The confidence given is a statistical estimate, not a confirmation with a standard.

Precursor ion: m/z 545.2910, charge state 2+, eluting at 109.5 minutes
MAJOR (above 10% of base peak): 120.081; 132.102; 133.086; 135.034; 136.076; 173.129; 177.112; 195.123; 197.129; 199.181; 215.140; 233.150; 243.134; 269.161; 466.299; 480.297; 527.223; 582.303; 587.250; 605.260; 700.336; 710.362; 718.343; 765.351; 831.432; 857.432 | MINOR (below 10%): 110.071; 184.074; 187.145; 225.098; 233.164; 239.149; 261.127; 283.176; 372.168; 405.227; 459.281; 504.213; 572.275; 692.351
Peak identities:
110.071,imm. H
120.081,imm. F
132.102,y1
215.140,y2-H2O
225.098,b2
233.150,y2
372.168,b3
582.303,b5
692.351,b6-H2O
710.362,b6
857.432,b7
Suggested sequence: HSFPLQFTL [0.99]
PTMs: none; Molecular formula: C53H76N12O13; Precursor mass error: +1.8 ppm; Bond coverage: 6 of 8; Source protein: Leucine-rich PPR motif-containing protein, mitochondrial (LRPPRC, P42704); Location: 403-411; Organism: Homo sapiens; Measured neutral mass: 1088.567 Da; Order not shown by the fragments: H1-S2, P4-L5

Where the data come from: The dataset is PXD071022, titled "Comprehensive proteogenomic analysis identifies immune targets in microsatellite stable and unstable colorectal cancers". The sample was obtained from Homo sapiens. Recorded for this sample: material: primary tumor tissue (rectum); clinical group: rectum adenocarcinoma; extract: HLA class I peptides (W6/32 immunoprecipitation). These peptides were analyzed without prior protease digestion. Spectra were acquired on Orbitrap Ascend.